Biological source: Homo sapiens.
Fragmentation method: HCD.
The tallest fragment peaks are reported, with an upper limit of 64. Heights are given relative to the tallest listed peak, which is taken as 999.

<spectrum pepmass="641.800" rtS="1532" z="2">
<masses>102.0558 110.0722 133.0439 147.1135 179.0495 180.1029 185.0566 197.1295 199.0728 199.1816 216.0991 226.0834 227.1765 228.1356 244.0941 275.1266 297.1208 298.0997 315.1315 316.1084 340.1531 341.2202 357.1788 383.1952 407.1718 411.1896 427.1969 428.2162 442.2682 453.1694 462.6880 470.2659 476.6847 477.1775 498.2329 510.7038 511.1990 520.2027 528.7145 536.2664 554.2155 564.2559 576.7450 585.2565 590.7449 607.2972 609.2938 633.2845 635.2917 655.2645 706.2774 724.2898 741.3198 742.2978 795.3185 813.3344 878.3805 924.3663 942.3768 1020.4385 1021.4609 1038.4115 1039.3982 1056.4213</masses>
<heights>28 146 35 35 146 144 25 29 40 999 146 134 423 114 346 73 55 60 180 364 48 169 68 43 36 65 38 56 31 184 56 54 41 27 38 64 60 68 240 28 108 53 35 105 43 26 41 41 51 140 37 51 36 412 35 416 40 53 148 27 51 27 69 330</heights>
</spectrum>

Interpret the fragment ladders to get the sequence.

The precursor at m/z 641.800, charge 2+, has a neutral mass of 1281.585 Da.

The y series goes from the C-terminus, and its starting value is water plus a proton (19.018):
y1 179.0495: +160.0317 = C(+57.02)
y2 316.1084: +137.0589 = H
y3 453.1694: +137.0610 = H
y4 554.2155: +101.0461 = T
y5 655.2645: +101.0490 = T
y6 742.2978: +87.0333 = S
y7 813.3344: +71.0366 = A
y8 942.3768: +129.0424 = E
y9 1056.4213: +114.0445 = N
Last y ion to whole peptide (MH+): 226.17 = a gap consistent with L/I + L/I

b series read N-terminus first; origin at a proton (1.007):
b2 227.1765: +226.1692 = a gap consistent with L/I + L/I
b3 341.2202: +114.0437 = N
b4 470.2659: +129.0457 = E

Reading, N- to C-terminus: {226.1692}NEASTTHHC(cam) (unresolved stretches are given as masses).

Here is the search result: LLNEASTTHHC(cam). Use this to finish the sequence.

226.1692: LL, 226.168 by calculation
Total: 1281.577 Da calculated, 1281.585 Da from the precursor.

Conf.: very strong
Ions assigned: immonium E (102.0558); immonium H (110.0722); immonium C(cam) (133.0439); y1 (179.0495); a2 (199.1816); int. NE-CO (216.0991); int. NE-H2O (226.0834); b2 (227.1765); int. LN (228.1356); int. NE (244.0941); int. HH (275.1266); int. NEA-H2O (297.1208); y2-H2O (298.0997); int. NEA (315.1315); y2 (316.1084); b3 (341.2202); int. LNE (357.1788); y7^2+ (407.1718); int. STTH (427.1969); int. LNEA (428.2162); a4 (442.2682); y3 (453.1694); y8-H2O^2+ (462.6880); b4 (470.2659); y9-NH3^2+ (520.2027); y9^2+ (528.7145); y4 (554.2155); y10-NH3^2+ (576.7450); y10^2+ (585.2565); parent-NH3^2+ (633.2845); y5 (655.2645); y6-H2O (724.2898); y6 (742.2978); y7-H2O (795.3185); y7 (813.3344); y8-H2O (924.3663); y8 (942.3768); y9-H2O (1038.4115); y9-NH3 (1039.3982); y9 (1056.4213)